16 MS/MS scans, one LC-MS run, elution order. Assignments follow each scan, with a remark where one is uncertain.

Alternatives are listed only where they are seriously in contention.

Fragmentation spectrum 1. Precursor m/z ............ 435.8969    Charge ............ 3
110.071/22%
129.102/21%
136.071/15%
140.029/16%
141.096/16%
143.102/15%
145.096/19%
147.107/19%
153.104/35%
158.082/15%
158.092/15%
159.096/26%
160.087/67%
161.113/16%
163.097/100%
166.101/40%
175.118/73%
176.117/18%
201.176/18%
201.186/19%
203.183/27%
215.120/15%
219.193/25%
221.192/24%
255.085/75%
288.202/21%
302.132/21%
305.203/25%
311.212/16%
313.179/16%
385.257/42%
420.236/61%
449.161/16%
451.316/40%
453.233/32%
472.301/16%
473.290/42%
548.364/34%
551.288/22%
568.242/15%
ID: none found

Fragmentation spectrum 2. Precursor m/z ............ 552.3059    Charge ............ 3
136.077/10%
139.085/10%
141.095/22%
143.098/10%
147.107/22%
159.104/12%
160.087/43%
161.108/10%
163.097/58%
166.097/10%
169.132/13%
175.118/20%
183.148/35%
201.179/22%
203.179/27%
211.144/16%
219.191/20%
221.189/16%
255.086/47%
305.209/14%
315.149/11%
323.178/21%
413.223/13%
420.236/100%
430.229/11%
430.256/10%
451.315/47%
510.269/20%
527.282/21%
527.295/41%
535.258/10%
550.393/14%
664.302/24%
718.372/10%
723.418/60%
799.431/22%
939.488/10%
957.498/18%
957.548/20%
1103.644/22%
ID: (itraq8)-DPNSTLPVPPSAR, likely, 75%
Peak identities:
m/z 175.12: y1
m/z 420.24: b1
m/z 510.27: y5-NH3
m/z 527.30: y5
m/z 718.37: b4
m/z 723.42: y7

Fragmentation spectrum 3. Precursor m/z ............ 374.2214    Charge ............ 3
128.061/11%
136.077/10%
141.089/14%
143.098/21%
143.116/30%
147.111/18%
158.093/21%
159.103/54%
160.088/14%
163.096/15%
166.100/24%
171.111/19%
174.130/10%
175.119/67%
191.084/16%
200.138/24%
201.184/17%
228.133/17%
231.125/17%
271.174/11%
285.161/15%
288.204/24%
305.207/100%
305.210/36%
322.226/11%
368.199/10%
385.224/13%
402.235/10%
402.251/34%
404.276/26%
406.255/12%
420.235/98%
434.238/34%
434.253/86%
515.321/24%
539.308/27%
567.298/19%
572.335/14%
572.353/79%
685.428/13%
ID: no reliable match

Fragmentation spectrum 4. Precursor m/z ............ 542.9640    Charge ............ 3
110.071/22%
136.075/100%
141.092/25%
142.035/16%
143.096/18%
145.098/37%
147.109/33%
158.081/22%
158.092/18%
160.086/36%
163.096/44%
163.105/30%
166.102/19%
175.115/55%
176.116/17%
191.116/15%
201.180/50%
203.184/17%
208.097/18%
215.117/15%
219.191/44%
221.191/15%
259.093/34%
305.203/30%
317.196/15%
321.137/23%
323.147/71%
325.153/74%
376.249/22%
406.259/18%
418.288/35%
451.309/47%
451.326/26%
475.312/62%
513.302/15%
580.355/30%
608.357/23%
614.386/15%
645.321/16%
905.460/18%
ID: no peptide assigned

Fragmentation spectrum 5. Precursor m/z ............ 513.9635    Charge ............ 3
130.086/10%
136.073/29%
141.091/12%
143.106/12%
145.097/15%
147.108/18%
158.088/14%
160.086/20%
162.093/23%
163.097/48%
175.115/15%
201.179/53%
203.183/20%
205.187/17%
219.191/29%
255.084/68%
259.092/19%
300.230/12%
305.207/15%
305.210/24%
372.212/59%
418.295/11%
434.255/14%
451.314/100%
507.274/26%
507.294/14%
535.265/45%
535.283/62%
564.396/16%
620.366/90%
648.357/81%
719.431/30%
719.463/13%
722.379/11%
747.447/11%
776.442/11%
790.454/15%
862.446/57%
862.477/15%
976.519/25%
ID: (itraq8)-EGAGLDELK(itraq8), possible, 40%
Peak identities:
m/z 305.21: tag ion
m/z 434.26: b1
m/z 451.31: y1
m/z 564.40: y2
m/z 790.45: y4-H2O

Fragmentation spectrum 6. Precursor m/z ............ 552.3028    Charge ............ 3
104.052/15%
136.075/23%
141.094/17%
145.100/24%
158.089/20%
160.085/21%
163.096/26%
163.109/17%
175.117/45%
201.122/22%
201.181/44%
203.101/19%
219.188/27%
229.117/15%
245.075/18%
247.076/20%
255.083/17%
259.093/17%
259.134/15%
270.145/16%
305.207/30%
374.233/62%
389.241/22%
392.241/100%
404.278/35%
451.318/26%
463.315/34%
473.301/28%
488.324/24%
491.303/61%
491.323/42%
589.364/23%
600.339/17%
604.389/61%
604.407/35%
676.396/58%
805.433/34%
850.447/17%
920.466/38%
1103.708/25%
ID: (itraq8)-SVIMDESTVITR, confident, 99%
Peak identities:
m/z 104.05: immonium M
m/z 158.09: y1-NH3
m/z 175.12: y1
m/z 259.13: y2-NH3
m/z 389.24: y3
m/z 392.24: b1
m/z 463.32: a2
m/z 473.30: b2-H2O
m/z 488.32: y4
m/z 491.30: b2
m/z 589.36: y5
m/z 604.39: b3
m/z 676.40: y6
m/z 805.43: y7
m/z 850.45: b5
m/z 920.47: y8

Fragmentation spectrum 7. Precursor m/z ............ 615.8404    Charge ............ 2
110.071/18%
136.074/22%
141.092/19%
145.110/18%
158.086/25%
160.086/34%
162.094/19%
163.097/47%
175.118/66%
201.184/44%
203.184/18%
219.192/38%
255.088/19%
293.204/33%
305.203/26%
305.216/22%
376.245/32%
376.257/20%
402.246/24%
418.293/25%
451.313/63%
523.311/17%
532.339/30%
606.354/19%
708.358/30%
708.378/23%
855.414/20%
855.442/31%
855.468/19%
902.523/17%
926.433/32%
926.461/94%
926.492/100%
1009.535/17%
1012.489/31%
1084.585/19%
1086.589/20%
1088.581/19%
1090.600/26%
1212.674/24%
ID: (itraq8)-AFTIMSTR, possible, 40%
Peak identities:
m/z 175.12: y1
m/z 376.25: b1
m/z 523.31: b2
m/z 606.35: b3-H2O
m/z 708.38: y6
m/z 855.44: y7

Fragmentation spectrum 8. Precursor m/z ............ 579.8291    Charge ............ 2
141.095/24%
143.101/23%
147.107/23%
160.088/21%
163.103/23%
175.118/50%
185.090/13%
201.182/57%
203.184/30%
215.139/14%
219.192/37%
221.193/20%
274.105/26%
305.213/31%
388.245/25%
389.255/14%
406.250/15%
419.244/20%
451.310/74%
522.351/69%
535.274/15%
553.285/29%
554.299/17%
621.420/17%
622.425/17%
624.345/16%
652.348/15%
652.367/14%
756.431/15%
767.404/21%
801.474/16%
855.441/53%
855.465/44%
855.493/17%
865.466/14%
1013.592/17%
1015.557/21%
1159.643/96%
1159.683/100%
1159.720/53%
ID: no confident match

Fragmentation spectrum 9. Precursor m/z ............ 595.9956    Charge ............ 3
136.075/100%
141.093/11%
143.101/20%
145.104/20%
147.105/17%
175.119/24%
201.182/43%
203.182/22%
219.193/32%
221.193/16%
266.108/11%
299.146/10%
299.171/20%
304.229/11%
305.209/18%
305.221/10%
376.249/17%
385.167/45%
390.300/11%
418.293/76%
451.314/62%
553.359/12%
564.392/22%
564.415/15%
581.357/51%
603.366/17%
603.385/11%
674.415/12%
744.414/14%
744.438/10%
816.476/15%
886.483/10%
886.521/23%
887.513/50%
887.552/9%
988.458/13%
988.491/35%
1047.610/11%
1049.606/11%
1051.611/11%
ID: (itraq8)-LYYEDAYLK(itraq8), probable, 85%
Peak identities:
m/z 136.08: immonium Y
m/z 305.21: tag ion
m/z 390.30: a1
m/z 418.29: b1
m/z 451.31: y1
m/z 553.36: a2
m/z 564.39: y2
m/z 581.36: b2
m/z 744.41: b3
m/z 988.49: b5

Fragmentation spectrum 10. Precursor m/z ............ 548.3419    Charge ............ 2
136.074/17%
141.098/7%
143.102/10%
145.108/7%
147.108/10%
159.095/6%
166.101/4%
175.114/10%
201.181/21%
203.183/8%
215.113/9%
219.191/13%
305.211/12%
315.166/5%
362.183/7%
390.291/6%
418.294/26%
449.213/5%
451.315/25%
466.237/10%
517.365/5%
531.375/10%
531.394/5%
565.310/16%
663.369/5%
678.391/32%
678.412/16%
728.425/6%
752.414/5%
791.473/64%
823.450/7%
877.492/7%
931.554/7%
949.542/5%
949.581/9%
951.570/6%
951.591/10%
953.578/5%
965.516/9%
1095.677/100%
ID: (itraq8)-ILVSFGR, possible, 55%
Peak identities:
m/z 175.11: y1
m/z 215.11: y2-NH3
m/z 305.21: tag ion
m/z 362.18: y3-NH3
m/z 418.29: b1
m/z 449.21: y4-NH3
m/z 466.24: y4
m/z 531.38: b2
m/z 565.31: y5
m/z 678.39: y6
m/z 1095.68: prec

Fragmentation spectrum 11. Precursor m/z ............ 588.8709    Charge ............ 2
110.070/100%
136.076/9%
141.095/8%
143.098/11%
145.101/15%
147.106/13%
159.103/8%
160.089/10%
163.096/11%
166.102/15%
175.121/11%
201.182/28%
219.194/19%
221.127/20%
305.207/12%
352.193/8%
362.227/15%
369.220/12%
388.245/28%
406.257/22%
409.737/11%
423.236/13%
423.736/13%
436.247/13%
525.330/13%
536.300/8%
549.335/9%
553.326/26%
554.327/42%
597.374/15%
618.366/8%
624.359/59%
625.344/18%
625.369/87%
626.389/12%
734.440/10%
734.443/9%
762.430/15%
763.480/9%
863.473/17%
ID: none found

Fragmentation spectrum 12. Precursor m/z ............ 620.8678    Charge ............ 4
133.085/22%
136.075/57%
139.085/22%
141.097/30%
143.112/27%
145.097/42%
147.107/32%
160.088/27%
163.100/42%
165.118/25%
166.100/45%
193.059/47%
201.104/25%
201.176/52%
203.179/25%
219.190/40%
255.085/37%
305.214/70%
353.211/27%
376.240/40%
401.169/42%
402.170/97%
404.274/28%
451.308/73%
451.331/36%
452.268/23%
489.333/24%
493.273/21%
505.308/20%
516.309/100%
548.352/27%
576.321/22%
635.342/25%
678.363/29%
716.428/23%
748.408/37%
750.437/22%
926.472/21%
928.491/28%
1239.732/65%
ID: no peptide assigned

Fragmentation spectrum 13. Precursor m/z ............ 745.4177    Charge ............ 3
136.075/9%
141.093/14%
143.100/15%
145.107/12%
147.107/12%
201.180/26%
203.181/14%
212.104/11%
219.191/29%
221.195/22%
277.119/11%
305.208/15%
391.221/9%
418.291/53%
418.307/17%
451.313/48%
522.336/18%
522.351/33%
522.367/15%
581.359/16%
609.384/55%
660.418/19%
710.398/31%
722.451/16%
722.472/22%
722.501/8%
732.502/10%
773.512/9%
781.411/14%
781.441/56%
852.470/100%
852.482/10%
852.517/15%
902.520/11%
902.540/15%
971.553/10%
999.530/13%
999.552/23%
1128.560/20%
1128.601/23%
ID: (itraq8)-IELLEPTAEDSPIAK(itraq8), likely, 70%
Peak identities:
m/z 305.21: tag ion
m/z 418.29: b1
m/z 451.31: y1
m/z 522.35: y2
m/z 660.42: b3
m/z 773.51: b4
m/z 902.54: b5
Likely co-fragmented peptide: (itraq8)-IYEAAFEQTGVLSAK(itraq8), 3+, precursor 745.75. Ions: b2 581.36, y3 609.38, b3 710.40, b5 852.47, b6 999.53

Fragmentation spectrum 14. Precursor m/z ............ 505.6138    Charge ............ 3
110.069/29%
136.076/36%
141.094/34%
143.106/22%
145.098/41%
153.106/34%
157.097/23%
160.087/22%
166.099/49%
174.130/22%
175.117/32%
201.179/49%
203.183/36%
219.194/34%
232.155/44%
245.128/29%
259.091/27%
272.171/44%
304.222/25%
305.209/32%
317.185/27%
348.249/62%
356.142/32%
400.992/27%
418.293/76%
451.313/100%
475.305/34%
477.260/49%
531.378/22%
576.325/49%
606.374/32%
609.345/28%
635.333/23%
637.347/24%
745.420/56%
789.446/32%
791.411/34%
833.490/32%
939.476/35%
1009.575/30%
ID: unknown

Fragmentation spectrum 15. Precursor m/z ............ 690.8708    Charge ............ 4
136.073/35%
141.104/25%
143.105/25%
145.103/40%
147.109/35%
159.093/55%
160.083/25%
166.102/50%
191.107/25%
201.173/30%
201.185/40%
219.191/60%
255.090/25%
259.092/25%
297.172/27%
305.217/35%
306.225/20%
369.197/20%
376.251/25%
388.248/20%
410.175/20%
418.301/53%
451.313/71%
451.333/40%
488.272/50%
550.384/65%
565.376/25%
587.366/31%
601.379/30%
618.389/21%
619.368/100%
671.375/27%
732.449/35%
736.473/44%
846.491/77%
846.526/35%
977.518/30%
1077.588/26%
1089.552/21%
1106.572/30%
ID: (itraq8)-GGSIINMEPSNTWGYIWVK(itraq8), probable, 90%
Peak identities:
m/z 136.07: immonium Y
m/z 159.09: immonium W
m/z 451.31: y1
m/z 488.27: b3-H2O
m/z 550.38: y2
m/z 619.37: b4
m/z 732.45: b5
m/z 846.49: b6
m/z 977.52: b7
m/z 1089.55: b8-NH3
m/z 1106.57: b8

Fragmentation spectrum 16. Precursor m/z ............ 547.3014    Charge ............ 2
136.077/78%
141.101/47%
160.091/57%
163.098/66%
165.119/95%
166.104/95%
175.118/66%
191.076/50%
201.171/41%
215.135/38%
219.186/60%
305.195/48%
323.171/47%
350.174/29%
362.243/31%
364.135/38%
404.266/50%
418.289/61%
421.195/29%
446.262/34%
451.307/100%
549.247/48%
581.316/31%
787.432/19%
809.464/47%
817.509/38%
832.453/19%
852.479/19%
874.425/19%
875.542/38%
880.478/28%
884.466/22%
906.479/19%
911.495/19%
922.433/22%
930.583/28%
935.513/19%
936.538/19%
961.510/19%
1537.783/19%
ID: not identified

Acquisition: The sample comes from Thermococcus eurythermalis. The sample: strain: A501; material: cells; medium: Thermococcales rich medium; genome: CP008887-CP008888. Protein cleavage by trypsin. Tandem mass spectra were obtained on TripleTOF 5600.